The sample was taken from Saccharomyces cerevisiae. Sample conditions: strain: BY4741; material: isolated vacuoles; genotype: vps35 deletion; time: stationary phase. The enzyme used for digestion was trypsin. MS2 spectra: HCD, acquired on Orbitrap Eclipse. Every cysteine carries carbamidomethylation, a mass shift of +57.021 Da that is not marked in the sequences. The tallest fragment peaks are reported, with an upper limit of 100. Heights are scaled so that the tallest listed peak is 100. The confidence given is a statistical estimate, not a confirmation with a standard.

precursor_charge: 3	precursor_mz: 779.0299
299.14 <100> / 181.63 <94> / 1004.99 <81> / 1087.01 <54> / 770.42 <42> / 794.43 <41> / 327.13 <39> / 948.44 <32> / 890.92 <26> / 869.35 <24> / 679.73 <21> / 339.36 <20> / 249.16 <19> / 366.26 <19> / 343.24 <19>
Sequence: YYLDSPDREDWTGGVGYITK
Reliability: 60%
Neutral mass: 2334.068 Da
Peaks accounted for:
a2	299.14
b2	327.13
y3-18	343.24
y8	794.43
y16^2	890.92
y17^2	948.44
y18^2	1004.99